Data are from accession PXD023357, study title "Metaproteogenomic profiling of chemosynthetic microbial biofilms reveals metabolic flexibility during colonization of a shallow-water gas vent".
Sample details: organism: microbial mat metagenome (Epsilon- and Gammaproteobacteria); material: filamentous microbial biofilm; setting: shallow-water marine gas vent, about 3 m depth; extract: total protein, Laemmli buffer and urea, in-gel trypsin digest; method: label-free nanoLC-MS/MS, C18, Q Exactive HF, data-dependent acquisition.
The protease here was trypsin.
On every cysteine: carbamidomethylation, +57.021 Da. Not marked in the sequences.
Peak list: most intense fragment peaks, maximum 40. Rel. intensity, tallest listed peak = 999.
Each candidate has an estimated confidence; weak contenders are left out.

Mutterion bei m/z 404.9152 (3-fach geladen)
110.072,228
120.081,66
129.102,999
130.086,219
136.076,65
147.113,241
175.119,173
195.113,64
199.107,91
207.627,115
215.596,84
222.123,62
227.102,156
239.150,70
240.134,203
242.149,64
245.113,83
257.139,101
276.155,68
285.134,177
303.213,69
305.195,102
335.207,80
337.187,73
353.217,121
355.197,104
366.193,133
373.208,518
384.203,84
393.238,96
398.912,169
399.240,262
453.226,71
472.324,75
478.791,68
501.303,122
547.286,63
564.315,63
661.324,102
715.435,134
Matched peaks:
m/z 147.113: y1
m/z 276.155: y2
m/z 373.208: y3
m/z 501.303: y4
m/z 715.435: y6
m/z 478.791: y8(2+)
m/z 129.102: y1-H2O
m/z 130.086: y1-NH3
m/z 355.197: y3-H2O
m/z 242.149: y4-H2O(2+)
m/z 239.150: b2-H2O
m/z 240.134: b2-NH3
m/z 120.081: b2-H2O(2+)
m/z 353.217: b3-NH3
m/z 398.912: p-H2O(3+)
m/z 399.240: p-NH3(3+)
m/z 199.107: internal-PE-CO
m/z 227.102: internal-PE
Ranked matches: {"QKLQTLKPEK": "99%"}
Molecular formula: C54H97N15O16; Theoretical neutral mass: 1211.7238 Da; Share of listed intensity explained: 63%; Backbone bonds with an ion: 6 of 9